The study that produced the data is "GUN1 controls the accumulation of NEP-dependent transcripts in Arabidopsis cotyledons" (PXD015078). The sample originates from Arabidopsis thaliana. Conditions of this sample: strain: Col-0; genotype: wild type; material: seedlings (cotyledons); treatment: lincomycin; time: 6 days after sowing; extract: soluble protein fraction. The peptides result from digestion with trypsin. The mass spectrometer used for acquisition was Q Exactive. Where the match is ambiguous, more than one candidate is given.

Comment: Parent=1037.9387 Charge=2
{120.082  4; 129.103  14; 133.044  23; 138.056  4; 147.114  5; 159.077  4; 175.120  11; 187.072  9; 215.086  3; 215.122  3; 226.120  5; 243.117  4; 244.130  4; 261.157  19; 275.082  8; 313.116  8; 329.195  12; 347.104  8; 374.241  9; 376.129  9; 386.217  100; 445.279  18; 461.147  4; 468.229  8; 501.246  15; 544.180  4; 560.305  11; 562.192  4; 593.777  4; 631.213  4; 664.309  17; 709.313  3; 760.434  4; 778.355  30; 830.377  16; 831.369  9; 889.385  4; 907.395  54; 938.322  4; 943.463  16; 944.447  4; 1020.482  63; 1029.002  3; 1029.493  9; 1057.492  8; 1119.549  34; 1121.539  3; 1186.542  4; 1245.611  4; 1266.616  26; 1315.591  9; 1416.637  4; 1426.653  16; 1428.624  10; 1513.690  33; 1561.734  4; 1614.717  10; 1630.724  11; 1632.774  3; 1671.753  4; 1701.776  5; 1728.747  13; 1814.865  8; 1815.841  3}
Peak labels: y1 +R 175.120, y3 +PG 329.195, y4 +G 386.217, y5 +D 501.246, y6 +Y 664.309, y7 +N 778.355, y8 +E 907.395, y9 +I 1020.482, y10 +V 1119.549, y11 +F 1266.616, y12 +C[Carbamidomethyl] 1426.653, y13 +S 1513.690, y14 +T 1614.717, y15 +G 1671.753, b2 +DA 187.072, b3 +C[Carbamidomethyl] 347.104, b5 +GG 461.147, b6 +T 562.192, y8-18 889.385, b6-18 544.180, b7-18 631.213, b9-18 938.322, a2 159.077, int(C[Carbamidomethyl]GG) 275.082, int(C[Carbamidomethyl]GGT) 376.129, imm(F) 120.082, imm(C(cam)) 133.044
Peptide call: DAC[Carbamidomethyl]GGTSC[Carbamidomethyl]FVIENYDGPGR 99%
Calculated monoisotopic mass: 2073.8520 Da
Matched intensity: 65%
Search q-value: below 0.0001
Observed mass: 2073.863 Da